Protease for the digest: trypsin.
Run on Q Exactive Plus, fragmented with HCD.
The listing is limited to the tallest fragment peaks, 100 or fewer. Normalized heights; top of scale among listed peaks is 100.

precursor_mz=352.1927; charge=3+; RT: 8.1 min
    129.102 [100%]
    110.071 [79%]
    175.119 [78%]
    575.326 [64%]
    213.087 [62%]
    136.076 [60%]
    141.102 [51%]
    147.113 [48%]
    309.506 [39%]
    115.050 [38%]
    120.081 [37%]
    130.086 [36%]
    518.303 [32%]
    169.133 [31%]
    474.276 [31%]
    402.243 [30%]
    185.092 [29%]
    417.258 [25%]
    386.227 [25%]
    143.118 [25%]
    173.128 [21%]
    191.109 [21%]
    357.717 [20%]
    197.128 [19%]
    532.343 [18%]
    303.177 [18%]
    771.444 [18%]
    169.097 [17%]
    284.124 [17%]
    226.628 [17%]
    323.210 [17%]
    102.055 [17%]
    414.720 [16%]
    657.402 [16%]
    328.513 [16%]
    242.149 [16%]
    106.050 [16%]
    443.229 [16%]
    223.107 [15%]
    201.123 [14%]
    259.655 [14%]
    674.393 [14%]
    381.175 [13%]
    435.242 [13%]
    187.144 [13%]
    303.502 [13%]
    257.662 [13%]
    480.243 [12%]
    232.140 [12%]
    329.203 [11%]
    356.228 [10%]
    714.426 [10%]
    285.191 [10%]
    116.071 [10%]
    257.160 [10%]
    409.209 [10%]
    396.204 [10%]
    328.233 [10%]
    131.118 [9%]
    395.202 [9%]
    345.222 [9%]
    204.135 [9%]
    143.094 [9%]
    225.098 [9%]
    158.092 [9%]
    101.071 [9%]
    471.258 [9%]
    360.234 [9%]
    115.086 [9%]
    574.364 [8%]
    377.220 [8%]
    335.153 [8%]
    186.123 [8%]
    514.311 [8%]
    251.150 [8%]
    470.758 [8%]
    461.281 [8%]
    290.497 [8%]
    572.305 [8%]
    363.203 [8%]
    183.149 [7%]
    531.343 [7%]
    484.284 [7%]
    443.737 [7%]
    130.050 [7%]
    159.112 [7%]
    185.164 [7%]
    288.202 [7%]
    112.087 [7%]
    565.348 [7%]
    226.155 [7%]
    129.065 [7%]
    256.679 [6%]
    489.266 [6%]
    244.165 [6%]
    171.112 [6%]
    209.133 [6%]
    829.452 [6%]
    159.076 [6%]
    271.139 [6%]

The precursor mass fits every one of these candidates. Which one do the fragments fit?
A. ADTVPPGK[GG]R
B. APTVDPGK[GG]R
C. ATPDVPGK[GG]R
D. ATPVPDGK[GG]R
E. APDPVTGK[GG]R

Option E, APDPVTGK[GG]R. Tally of matched b and y ions: 4 for A, 6 for B, 4 for C, 4 for D and 13 for E.

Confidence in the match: almost certain, 99%
Annotated peaks:
y1 175.119
y2 417.258
y2(2+) 209.133
y3 474.276
y4 575.326
y5 674.393
y6 771.444
y6(2+) 386.227
y7(2+) 443.737
y8(3+) 328.513
b2 169.097
b3 284.124
b4 381.175
b5 480.243
y1-NH3 158.092
y6-H2O(2+) 377.220
a2 141.102
internal PDPV 409.209
imm. R-NH3 112.087